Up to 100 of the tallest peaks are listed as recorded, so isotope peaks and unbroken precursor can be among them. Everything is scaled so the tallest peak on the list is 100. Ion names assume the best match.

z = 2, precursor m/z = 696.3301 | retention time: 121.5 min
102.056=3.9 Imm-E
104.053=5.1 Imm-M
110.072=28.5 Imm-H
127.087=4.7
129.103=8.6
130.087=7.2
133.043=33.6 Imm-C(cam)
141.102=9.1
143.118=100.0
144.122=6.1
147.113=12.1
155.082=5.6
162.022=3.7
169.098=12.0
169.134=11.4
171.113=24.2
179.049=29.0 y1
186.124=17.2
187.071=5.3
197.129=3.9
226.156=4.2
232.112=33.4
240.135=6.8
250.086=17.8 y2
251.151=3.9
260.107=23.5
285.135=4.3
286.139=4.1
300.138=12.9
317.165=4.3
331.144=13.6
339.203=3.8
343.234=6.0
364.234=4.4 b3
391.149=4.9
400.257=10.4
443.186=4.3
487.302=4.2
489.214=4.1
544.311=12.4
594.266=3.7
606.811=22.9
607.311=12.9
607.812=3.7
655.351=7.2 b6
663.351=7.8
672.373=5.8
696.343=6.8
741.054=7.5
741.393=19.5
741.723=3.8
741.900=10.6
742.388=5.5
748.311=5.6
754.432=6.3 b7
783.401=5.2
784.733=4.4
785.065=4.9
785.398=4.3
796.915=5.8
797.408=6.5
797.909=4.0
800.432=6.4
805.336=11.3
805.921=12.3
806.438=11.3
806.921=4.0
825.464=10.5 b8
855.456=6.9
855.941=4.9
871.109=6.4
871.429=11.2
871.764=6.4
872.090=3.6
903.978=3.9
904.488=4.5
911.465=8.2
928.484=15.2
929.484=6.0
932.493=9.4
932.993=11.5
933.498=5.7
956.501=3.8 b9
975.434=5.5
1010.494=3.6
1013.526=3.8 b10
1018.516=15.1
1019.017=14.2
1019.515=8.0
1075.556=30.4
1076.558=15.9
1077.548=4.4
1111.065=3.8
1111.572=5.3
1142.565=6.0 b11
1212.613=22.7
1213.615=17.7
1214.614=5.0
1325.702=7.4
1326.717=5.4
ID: LIHFSGVAMGEAC[+57.0215]
Chance of being right: 85%
Not ruled out: none of these (15%)
Modified residues: carbamidomethylation on C13
Theoretical neutral mass: 1390.6373 Da
Bonds covered: 8 of 12
Taxon: Gallus gallus
Residues the ladder does not order: L1-H3, F4-G6

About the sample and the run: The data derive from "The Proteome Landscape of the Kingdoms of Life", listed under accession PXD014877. Experimental condition: organism: Gallus gallus; fraction: high-pH fraction 7. The digest was prepared with trypsin. The measurements used Q Exactive as the mass spectrometer and HCD for fragmentation.